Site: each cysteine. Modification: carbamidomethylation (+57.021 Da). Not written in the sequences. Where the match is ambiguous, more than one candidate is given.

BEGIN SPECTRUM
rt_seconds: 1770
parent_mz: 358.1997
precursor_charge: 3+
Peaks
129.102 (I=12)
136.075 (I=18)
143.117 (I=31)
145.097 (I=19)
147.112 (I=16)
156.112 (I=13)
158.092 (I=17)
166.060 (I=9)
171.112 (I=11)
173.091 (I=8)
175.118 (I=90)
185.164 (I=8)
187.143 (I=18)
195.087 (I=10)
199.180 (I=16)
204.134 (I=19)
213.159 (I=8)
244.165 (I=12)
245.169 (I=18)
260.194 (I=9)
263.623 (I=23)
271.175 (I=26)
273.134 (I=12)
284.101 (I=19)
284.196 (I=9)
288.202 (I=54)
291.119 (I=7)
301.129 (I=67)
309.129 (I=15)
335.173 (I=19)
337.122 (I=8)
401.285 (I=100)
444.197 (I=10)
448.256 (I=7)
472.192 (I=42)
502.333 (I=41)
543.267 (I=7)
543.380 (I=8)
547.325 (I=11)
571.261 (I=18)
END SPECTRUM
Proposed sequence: YHGNVTLLR
Conf.: high
Next best: none
PTMs: none
Calculated monoisotopic mass: 1071.5825 Da
Share of listed intensity explained: 61%
Cleavages seen: 6 of 8
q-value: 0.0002
Protein: Fatty acid synthase (Fasn, P19096)
Organism: Mus musculus
Measured neutral mass: 1071.577 Da
Order not fixed by the main ion series: Y1-H2, G3-N4
What each peak is: {"136.075": "imm(Y)", "158.092": "y1-NH3+", "175.118": "y1+", "195.087": "int. HG", "271.175": "y2-NH3+", "273.134": "a2+", "288.202": "y2+", "301.129": "b2+", "309.129": "int. HGN", "401.285": "y3+", "444.197": "a4+", "472.192": "b4+", "502.333": "y4+", "543.267": "a5+", "571.261": "b5+"}

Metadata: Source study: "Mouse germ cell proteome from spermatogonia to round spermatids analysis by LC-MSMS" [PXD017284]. Derived from Mus musculus. Recorded for this sample: material: male germ cells; fraction: fraction 5. Protein cleavage by trypsin. Acquired on Q Exactive HF with HCD.